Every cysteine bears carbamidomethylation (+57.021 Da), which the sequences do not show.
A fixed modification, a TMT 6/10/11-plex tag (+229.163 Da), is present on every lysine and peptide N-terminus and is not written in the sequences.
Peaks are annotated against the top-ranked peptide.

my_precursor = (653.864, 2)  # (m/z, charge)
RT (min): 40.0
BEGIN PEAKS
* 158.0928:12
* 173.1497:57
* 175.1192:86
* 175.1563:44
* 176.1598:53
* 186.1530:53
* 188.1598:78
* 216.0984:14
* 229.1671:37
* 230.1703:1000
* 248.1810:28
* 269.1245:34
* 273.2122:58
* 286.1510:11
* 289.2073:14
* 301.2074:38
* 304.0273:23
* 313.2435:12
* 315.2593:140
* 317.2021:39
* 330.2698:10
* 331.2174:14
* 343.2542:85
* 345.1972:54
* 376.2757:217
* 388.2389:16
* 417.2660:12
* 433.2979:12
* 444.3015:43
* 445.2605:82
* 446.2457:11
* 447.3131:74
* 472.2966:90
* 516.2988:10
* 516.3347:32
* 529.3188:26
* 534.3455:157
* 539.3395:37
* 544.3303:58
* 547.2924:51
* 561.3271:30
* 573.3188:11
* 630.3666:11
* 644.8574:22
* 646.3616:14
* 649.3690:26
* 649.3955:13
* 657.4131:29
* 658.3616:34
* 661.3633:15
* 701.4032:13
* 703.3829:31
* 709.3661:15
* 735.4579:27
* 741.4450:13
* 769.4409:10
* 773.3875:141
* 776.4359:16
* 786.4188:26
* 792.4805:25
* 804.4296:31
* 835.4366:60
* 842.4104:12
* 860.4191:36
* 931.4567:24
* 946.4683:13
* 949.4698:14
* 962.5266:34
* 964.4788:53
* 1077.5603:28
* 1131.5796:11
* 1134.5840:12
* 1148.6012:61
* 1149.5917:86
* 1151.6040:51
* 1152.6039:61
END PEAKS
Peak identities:
376.28 y1 +K
447.31 y2 +A
534.35 y3 +S
649.37 y4 +D
835.44 y6 +GE
964.48 y7 +E
343.25 b1 +I
472.30 b2 +E
529.32 b3 +G
658.36 b4 +E
773.39 b5 +D
860.42 b6 +S
931.46 b7 +A
516.33 y3-H2O
946.47 y7-H2O
842.41 b6-H2O
315.26 a1
444.30 a2
630.37 a4
644.86 p-H2O^2
230.17 cleaved tag
Top hit: IEGEDSAK
Match confidence: 99%
PTMs: only the fixed ones
Monoisotopic mass: 1305.7182 Da
Intensity explained: 57%
Cleavages seen: 7 of 7
Species: Mus musculus
Order not shown by the fragments: none
Probable second peptide in the scan: ASQGPVYK, charge 2, m/z 654.39; its peaks: b2 388.24, b3 516.30, y2 539.34, b4 573.32, y4 735.46, b6 769.44, y5 792.48

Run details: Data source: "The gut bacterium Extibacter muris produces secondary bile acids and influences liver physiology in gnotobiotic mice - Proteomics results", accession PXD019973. The sample derives from Mus musculus. Conditions of this sample: material: liver. Cleavage enzyme: trypsin. MS/MS acquired on Q Exactive HF.